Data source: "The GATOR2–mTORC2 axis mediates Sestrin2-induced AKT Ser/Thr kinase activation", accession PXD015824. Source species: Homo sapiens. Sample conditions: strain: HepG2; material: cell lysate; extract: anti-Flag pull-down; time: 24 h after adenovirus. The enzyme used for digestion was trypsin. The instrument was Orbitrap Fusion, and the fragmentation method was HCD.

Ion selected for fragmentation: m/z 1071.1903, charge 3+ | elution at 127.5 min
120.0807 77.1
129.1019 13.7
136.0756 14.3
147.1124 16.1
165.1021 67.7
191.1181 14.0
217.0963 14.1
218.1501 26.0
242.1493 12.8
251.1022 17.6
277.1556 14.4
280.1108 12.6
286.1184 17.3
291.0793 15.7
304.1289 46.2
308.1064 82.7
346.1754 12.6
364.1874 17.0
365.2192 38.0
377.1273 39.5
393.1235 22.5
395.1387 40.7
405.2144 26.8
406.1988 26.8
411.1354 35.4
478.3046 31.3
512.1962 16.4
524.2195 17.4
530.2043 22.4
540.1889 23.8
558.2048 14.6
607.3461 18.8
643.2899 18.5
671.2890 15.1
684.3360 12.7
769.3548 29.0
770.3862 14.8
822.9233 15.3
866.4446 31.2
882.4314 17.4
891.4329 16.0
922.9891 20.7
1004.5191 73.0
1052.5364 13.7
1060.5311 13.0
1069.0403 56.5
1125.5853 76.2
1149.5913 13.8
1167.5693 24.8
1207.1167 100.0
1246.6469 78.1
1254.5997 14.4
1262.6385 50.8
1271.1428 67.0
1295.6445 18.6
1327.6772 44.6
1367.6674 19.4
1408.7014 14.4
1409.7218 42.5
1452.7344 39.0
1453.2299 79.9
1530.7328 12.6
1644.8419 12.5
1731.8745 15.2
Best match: FC[Carbamidomethyl]SYLQYLEYLSQNRPPPNAYELFAK
ID confidence: 99%
Lower-ranked matches: none close
Precursor mass error: +0.2 ppm
Intensity explained: 78%
Bonds covered: 19 of 25
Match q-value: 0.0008
Measured neutral mass: 3210.549 Da
Peak identities:
1207.1167 y20++
308.1064 b2
1453.2299 y24++ 13C
1246.6469 y11
120.0807 imm(F)
1125.5853 y19++
1004.5191 y17++
1271.1428 y21++
1069.0403 y18++
1262.6385 y21-NH3++
1327.6772 y22++
395.1387 b3
377.1273 b3-H2O
1452.7344 y24++
365.2192 y3
411.1354 internal-C[Carbamidomethyl]SY
478.3046 y4
866.4446 y15++
405.2144 internal-YLQ
406.1988 internal-YLE
218.1501 y2
540.1889 b4-H2O
393.1235 internal-C[Carbamidomethyl]SY-H2O
530.2043 a4
922.9891 y16++
607.3461 y5
643.2899 a5
251.1022 internal-SY
524.2195 internal-C[Carbamidomethyl]SYL
364.1874 internal-SYL
147.1124 y1
822.9233 y14++
1731.8745 y15
671.2890 b5
558.2048 b4
277.1556 internal-YL
136.0756 imm(Y)
1149.5913 y10
1052.5364 y9
129.1019 y1-H2O
1060.5311 y18-NH3++
242.1493 internal-LQ
346.1754 internal-SYL-H2O
280.1108 a2
1644.8419 y14